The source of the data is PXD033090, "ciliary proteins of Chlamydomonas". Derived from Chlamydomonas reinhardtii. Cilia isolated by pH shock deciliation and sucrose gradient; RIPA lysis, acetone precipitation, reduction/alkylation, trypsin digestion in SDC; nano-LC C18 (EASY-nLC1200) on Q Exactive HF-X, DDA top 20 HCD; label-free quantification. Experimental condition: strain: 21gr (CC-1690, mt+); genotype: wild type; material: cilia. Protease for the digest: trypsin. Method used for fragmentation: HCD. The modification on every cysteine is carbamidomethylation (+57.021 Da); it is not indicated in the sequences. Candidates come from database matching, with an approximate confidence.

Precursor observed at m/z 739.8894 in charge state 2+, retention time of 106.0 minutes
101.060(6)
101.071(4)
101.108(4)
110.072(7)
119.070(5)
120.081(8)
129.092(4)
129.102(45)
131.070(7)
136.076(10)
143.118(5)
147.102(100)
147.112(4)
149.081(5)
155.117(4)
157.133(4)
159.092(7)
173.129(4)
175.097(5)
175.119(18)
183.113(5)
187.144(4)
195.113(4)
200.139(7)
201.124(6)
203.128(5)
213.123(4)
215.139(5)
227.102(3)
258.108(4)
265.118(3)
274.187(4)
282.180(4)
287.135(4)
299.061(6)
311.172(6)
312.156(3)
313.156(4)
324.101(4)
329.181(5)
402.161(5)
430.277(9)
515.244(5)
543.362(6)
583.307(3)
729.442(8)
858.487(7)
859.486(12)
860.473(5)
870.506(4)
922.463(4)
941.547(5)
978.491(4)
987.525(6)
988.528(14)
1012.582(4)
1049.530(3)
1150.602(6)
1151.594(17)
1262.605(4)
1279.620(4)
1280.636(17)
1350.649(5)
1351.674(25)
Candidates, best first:
1. KAEYEEWLGVVR [secure]
Modifications: none | Chemical formula: C68H103N17O20 | Monoisotopic mass: 1477.7565 Da | Error: +5.2 ppm | Intensity explained: 23% | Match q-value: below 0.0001 | Source protein: Dynein regulatory complex subunit 3 (DRC3, A8IVX2) | Measured neutral mass: 1477.764 Da | Order taken from the database: K1-A2, G9-V10
Explained peaks: a1 = 101.108, imm. Y = 136.076, imm. W = 159.092, y1 = 175.119, b2-17 = 183.113, b2 = 200.139, y2 = 274.187, b3-18 = 311.172, b3-17 = 312.156, b3 = 329.181, y4 = 430.277, y5 = 543.362, y6 = 729.442, y7 = 858.487, y8 = 987.525, y9 = 1150.602, y10-17 = 1262.605, y10 = 1279.620